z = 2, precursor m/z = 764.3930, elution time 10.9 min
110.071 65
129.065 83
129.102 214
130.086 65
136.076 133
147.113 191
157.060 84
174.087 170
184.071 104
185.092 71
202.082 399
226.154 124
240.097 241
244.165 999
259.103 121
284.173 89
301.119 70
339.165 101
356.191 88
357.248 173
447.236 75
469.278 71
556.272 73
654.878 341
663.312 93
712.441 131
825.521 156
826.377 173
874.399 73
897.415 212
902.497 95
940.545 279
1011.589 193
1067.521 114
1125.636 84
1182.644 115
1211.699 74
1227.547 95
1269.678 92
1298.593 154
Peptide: NSGSGNADLQNLLPK
Estimated probability: 99%
Next best: none
Mods: none
Monoisotopic mass: 1526.7689 Da
Mass error: +1.7 ppm
Matched intensity: 59%
Backbone bonds with an ion: 10 of 14
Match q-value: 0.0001
Precursor neutral mass: 1526.771 Da
Annotated peaks:
ion	m/z
y1 +K	147.11
y2 +P	244.17
y3 +L	357.25
y6 +QNL	712.44
y7 +L	825.52
y8 +D	940.55
y9 +A	1011.59
y11 +GN	1182.64
y12 +S	1269.68
b2 +NS	202.08
b3 +G	259.10
y1-H2O	129.10
y1-NH3	130.09
y2-H2O	226.15
b2-H2O	184.07
a2	174.09
internal LQN	356.19
internal LQNL	469.28

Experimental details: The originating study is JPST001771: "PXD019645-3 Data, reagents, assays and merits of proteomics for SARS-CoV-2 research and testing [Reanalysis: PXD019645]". Sample details: material: cells. Peptides were generated by digestion with trypsin. The instrument was Orbitrap Fusion Lumos.